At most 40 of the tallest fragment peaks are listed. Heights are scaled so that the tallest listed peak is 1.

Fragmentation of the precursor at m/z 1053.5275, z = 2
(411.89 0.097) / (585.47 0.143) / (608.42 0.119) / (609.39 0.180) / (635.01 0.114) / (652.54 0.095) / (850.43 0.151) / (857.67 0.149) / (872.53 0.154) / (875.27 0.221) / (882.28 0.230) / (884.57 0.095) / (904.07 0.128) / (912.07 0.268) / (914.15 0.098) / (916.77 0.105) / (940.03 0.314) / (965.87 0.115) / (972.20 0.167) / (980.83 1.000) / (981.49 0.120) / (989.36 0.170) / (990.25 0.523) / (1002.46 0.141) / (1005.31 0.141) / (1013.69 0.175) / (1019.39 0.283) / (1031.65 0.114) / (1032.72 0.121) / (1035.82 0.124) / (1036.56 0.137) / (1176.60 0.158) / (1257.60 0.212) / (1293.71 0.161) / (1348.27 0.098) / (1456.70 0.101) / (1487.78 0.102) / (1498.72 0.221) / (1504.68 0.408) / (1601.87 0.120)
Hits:
- KVMENPNVTKDELSASTDK (99%)
PTMs: none; Chemical formula: C87H148N24O34S; Calculated mass: 2105.0310 Da; Intensity explained: 43%; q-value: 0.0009; Protein: Heat shock 70 kDa protein, mitochondrial, putative (Tb06.4F7.750, Q585X3); Position in protein: 593-611; Precursor neutral mass: 2105.040 Da
Fragment ions: 980.83 -> b(18) 2+ or y(18)-H2O 2+ | 1504.68 -> y(14) | 940.03 -> y(17) 2+ | 1498.72 -> b(13) | 1013.69 -> b(9) | 989.36 -> y(18) 2+ | 1293.71 -> y(12) | 1176.60 -> y(11)-H2O | 872.53 -> b(16) 2+ | 850.43 -> y(8) | 608.42 -> y(6) | 1487.78 -> y(14)-NH3 | 884.57 -> a(8)

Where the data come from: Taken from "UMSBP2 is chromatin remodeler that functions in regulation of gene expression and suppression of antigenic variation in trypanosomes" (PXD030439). The biological material was derived from Trypanosoma brucei. The study examines whether the Trypanosoma brucei zinc-finger protein UMSBP2 acts as a chromatin remodeler. Proteins binding UMSBP2 were captured from cell lysate on an affinity column carrying UMSBP2, eluted with high salt, separated by SDS-PAGE, and gel bands were identified by LC-MS/MS. The sample: material: cell lysate; treatment: affinity pull-down with TbUMSBP2 bait; extract: high-salt eluate, SDS-PAGE gel band, tryptic digest. Protein digestion was performed with trypsin. The fragmentation method was CID, and the measurements were made on LTQ Orbitrap. The fragment scans are low resolution (about ±0.5 m/z).